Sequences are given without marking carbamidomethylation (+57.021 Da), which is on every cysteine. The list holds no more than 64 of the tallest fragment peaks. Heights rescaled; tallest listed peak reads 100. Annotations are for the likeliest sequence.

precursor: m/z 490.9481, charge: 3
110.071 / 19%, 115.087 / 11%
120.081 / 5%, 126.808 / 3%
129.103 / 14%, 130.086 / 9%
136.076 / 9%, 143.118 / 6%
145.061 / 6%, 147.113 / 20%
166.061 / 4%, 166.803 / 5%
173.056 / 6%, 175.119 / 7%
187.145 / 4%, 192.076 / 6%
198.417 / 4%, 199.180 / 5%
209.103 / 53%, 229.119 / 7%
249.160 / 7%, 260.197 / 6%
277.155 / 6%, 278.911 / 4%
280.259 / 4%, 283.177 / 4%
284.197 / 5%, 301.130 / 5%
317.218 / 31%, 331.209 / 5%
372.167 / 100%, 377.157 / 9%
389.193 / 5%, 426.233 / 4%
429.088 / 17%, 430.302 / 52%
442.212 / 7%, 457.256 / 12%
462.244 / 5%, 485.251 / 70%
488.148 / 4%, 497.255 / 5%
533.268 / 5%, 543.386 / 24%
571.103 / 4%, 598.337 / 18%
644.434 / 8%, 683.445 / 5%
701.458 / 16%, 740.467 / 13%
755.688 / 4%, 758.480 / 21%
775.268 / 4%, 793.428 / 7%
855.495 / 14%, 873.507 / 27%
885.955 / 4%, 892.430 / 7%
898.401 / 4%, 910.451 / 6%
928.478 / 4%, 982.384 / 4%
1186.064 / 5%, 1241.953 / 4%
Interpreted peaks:
- 147.113: y1 +K
- 260.197: y2 +L
- 317.218: y3 +G
- 430.302: y4 +L
- 543.386: y5 +L
- 644.434: y6 +T
- 701.458: y7 +G
- 758.480: y8 +G
- 873.507: y9 +N[Deamidated]
- 209.103: b2 +AH
- 372.167: b3 +Y
- 485.251: b4 +I
- 598.337: b5 +L
- 129.103: y1-H2O
- 130.086: y1-NH3
- 683.445: y7-H2O
- 740.467: y8-H2O
- 855.495: y9-H2O
- 457.256: a4
- 145.061: int(N[Deamidated]G-CO)
- 173.056: int(N[Deamidated]G)
- 229.119: int(LN[Deamidated])
- 249.160: int(YI-CO)
- 277.155: int(YI)
- 284.197: int(LLG)
- 301.130: int(HY)
- 110.071: immonium H
- 136.076: immonium Y
Leading candidate: AHYILN[Deamidated]GGTLLGLK - very high
Monoisotopic mass: 1469.8242 Da
Precursor error: -1.2 ppm
Bonds covered: 12 of 13
Protein: Alpha-2-macroglobulin (A2M, P01023)
Protein's organism: Homo sapiens
Observed mass: 1469.822 Da
Order not fixed by the main ion series: A1-H2

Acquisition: Material from Homo sapiens was analysed. The sample: clinical group: histologically normal; time: adult; material: monocytes; extract: SDS-PAGE gel protein fractionation; method: gel fractionation, LTQ Orbitrap Velos; fraction: 24. Peptides were fragmented with HCD.